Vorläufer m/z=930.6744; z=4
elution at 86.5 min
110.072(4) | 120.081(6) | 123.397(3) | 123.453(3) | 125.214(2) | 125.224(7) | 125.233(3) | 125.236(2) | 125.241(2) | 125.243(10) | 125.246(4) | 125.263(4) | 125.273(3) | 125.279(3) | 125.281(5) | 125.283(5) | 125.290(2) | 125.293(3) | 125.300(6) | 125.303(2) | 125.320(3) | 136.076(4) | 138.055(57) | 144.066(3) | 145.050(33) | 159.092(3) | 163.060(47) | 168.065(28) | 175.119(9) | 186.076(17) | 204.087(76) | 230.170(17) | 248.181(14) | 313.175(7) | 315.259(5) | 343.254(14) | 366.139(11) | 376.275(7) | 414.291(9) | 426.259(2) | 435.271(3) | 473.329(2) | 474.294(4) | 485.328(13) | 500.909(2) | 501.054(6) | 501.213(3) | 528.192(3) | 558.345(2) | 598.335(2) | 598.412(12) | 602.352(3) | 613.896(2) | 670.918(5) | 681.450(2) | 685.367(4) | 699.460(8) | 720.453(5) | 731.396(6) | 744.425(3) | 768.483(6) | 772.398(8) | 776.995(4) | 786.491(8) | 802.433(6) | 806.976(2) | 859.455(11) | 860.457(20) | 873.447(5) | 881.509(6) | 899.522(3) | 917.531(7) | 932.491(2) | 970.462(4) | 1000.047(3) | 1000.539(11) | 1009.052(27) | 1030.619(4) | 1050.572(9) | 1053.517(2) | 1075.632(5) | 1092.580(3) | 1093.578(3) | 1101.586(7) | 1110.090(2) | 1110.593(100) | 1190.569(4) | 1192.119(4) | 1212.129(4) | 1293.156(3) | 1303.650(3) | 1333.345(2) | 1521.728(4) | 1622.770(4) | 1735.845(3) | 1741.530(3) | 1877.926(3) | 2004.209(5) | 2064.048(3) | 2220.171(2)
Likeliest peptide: [TMT6plex]-LAALTSMLN[Glycan:HexNAc2Hex8]TSSYFLR 90%
Mods: a TMT 6/10/11-plex tag on the N-terminus and an N-glycan of composition HexNAc2Hex8 on N9
Formula: C152[13C]4H256N23[15N]O76S
Theoretical neutral mass: 3718.6730 Da
Precursor error: -1.2 ppm
Explained intensity: 57%
Protein: Hypoxia up-regulated protein 1 (hyou1, A0A8C5FM03)
Position in protein: 824-839
Measured neutral mass: 3718.668 Da
Ion assignments:
| m/z | ion |
|---|---|
| 175.12 | y1 +R |
| 435.27 | y3 +FL |
| 598.34 | y4 +Y |
| 685.37 | y5 +S |
| 772.40 | y6 +S |
| 873.45 | y7 +T |
| 343.25 | b1 +[TMT6plex]-L |
| 414.29 | b2 +A |
| 485.33 | b3 +A |
| 598.41 | b4 +L |
| 699.46 | b5 +T |
| 786.49 | b6 +S |
| 917.53 | b7 +M |
| 1030.62 | b8 +L |
| 970.46 | y8-NH3 |
| 681.45 | b5-H2O |
| 768.48 | b6-H2O |
| 899.52 | b7-H2O |
| 315.26 | a1 |
| 138.06 | ox HexNAc fragment |
| 144.07 | ox HexNAc fragment |
| 168.07 | ox HexNAc-2H2O |
| 186.08 | ox HexNAc-H2O |
| 204.09 | ox HexNAc |
| 366.14 | ox HexHexNAc |
| 528.19 | ox Hex2HexNAc |
| 1009.05 | Y0²⁺ |
| 1110.59 | Y1²⁺ |
| 1212.13 | Y2²⁺ |
| 1293.16 | Y3²⁺ |
| 2220.17 | Y1 |
| 120.08 | immonium F |
| 136.08 | immonium Y |
| 230.17 | whole tag |

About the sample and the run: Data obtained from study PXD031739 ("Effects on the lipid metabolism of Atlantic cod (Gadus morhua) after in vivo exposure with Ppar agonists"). The sample analysed here came from Gadus morhua. The peptides result from digestion with trypsin. The measurements used Q Exactive as the mass spectrometer and HCD for fragmentation.